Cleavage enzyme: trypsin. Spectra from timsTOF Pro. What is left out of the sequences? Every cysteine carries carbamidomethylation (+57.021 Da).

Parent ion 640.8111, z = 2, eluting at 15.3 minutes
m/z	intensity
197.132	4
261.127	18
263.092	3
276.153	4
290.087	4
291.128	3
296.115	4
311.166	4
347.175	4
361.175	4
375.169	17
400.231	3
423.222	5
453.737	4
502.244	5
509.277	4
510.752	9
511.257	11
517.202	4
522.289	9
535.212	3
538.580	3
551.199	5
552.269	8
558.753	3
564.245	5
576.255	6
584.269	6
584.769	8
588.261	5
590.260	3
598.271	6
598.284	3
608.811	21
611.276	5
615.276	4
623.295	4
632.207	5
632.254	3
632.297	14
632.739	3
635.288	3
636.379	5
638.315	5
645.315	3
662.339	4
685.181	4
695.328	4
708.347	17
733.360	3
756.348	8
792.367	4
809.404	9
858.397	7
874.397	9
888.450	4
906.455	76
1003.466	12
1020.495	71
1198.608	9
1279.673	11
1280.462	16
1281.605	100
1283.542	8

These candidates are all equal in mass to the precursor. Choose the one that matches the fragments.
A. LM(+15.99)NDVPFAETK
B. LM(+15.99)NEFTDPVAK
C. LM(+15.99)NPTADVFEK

C.

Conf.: 0.99
Marked peaks: 261.127 (b2), 276.153 (y2), 347.175 (a3), 375.169 (b3), 423.222 (y3), 453.737 (y8 2+), 502.244 (y9-NH3 2+), 510.752 (y9 2+), 511.257 (y9 2+ M+1), 522.289 (y4), 552.269 (y10-CH4SO 2+), 584.269 (y10 2+), 584.769 (y10 2+ M+1), 608.811 (p-CH4SO 2+), 632.297 (p-NH3 2+), 695.328 (b7-CH4SO), 708.347 (y6), 792.367 (y7-NH3), 809.404 (y7), 858.397 (b8), 888.450 (y8-H2O), 906.455 (y8), 1003.466 (y9-NH3), 1020.495 (y9)